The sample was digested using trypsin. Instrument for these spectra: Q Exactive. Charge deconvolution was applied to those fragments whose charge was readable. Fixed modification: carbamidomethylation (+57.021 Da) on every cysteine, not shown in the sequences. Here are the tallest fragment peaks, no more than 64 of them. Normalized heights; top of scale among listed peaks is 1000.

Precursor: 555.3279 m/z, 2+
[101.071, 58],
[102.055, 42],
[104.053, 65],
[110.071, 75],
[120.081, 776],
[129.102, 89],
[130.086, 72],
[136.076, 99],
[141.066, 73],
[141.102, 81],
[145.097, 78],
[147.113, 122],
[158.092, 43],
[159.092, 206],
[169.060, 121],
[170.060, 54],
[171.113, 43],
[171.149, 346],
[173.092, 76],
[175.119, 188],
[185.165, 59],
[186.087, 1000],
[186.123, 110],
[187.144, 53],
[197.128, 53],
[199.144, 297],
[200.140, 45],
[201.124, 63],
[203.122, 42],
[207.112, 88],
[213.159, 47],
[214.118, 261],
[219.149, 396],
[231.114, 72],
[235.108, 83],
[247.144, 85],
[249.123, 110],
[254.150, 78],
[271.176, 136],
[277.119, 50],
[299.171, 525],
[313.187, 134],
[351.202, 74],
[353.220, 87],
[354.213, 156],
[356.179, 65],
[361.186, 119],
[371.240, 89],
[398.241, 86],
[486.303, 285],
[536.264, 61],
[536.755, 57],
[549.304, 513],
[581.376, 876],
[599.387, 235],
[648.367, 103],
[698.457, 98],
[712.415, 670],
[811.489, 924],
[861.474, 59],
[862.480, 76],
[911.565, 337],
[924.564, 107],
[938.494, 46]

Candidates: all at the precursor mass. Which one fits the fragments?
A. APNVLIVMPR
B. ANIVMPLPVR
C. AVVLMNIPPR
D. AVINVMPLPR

B

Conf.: near certain
Labelled peaks:
  186.087 b2
  811.489 y7
  581.376 y5
  712.415 y6
  299.171 b3
  175.119 y1
  354.213 y3-NH3
  271.176 a3
  169.060 b2-NH3
  924.564 y8
  371.240 y3
  398.241 b4
  104.053 immonium M
  185.165 int. IV-CO
  197.128 int. PV
  213.159 int. IV
  158.092 a2